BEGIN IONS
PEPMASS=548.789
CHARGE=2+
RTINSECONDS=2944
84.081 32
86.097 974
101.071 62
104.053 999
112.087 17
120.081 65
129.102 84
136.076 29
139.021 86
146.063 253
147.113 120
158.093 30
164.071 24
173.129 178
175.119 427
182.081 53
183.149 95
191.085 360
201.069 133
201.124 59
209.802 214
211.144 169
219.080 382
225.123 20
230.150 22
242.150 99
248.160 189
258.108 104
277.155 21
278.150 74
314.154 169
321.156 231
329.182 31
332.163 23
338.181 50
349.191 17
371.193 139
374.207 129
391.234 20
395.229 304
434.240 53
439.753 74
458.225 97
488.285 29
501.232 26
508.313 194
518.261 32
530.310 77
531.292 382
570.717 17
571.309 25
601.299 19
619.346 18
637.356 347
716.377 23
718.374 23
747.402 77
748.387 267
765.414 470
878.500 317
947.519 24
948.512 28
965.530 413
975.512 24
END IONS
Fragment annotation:
  84.081 imm(K-NH3)
  86.097 imm(L/I)
  101.071 imm(Q)
  104.053 imm(M)
  120.081 imm(F)
  129.102 y1-H2O
  147.113 y1
  173.129 internal SI-CO
  191.085 a2
  201.069 b2-H2O
  201.124 internal SI
  219.080 b2
  230.150 y2-H2O
  242.150 internal IQ
  248.160 y2
  258.108 internal QE
  314.154 b3-H2O
  329.182 internal SIQ
  332.163 b3
  371.193 internal IQE
  374.207 y6-H2O 2+
  395.229 y3
  439.753 y7 2+
  458.225 internal SIQE
  508.313 y4
  518.261 internal QEIF
  619.346 y5-H2O
  637.356 y5
  747.402 y6-H2O
  748.387 y6-NH3
  765.414 y6
  878.500 y7
  947.519 y8-H2O
  948.512 y8-NH3
  965.530 y8
Peptide matches:
1) MSIQEIFTK	almost certain, 99%
Mods: none; Theoretical neutral mass: 1095.5634 Da; Explained intensity: 73%; Order taken from the database: none

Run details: The sample material stems from Synechocystis sp. PCC 6803 substr. GT-I. Conditions of this sample: strain: PCC 6803 substrain GT-I; material: cells; medium: BG-11; setting: turbidostat photobioreactor, artificial day-night light regime, 7% CO2. Peptides were produced with trypsin as the protease. Instrument: Q Exactive HF; fragmentation: HCD.